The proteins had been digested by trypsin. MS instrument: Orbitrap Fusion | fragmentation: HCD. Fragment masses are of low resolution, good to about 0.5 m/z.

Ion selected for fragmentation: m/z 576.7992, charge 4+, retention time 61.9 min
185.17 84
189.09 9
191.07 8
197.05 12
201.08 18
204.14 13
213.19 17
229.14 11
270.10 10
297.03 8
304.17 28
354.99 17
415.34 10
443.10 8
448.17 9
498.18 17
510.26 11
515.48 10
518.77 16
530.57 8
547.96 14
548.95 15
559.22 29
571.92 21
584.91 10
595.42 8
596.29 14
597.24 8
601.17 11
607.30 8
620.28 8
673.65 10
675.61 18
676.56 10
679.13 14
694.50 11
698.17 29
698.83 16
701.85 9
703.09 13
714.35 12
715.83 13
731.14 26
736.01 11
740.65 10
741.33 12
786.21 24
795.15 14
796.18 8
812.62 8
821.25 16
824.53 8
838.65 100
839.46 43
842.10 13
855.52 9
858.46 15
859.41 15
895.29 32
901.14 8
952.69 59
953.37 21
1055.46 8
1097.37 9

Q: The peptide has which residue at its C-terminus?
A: K (lysine).

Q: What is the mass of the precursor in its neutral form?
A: The calculation (m/z − 1.00728) × 4 returns 2303.168 Da.

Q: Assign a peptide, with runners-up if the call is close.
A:
#1 VLGMDLSQGGHLTHGSPVNISGK, very high

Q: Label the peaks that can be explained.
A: a2+ = 185.17, y2+ = 204.14, b2+ = 213.19, b3+ = 270.10, b5-H2O+ or y10++ = 498.18, y16+++ = 530.57, y11++ = 548.95, y7+ = 714.35, y15++ = 731.14, y22+++ = 736.01, y16++ = 795.15, y17++ = 838.65, y9+ = 858.46, y18++ = 895.29, y19++ = 952.69

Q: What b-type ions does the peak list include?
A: b2 and b3.